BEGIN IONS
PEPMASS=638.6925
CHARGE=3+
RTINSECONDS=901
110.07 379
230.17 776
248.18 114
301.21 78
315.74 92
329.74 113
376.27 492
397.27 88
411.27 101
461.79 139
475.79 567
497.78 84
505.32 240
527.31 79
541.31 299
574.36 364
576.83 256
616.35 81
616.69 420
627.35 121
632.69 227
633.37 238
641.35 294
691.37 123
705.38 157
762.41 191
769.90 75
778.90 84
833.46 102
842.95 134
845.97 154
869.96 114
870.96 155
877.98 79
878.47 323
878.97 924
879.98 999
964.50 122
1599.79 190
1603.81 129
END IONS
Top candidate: (+229.16)-AK(+229.16)YEMAEQEK(+229.16)
Chance of being right: 0.99
Not ruled out: n/a
Modifications: a TMT 6/10/11-plex tag on the N-terminus, a TMT 6/10/11-plex tag on K2 and a TMT 6/10/11-plex tag on K10
Error: +1.0 ppm
Matched intensity: 45%
Bonds covered: 9 of 9
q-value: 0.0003
Precursor neutral mass: 1913.056 Da
Stretches of unproven order: none
Peak identities: 230.17 is whole tag | 301.21 is b1+ | 329.74 is b2++ | 376.27 is y1+ | 411.27 is b3++ | 475.79 is b4++ | 505.32 is y2+ | 541.31 is b5++ | 576.83 is b6++ | 616.35 is y3-NH3+ | 632.69 is precursor-H2O+++ | 633.37 is y3+ | 641.35 is b7++ | 705.38 is b8++ | 762.41 is y4+ | 769.90 is b9++ | 833.46 is y5+ | 964.50 is y6+

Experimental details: Species: Gallus gallus. Recorded for this sample: strain: specific-pathogen-free chicken; material: bursa of Fabricius; fraction: 8. Digestion: trypsin. Fragmentation by HCD; spectra measured on Q Exactive Plus.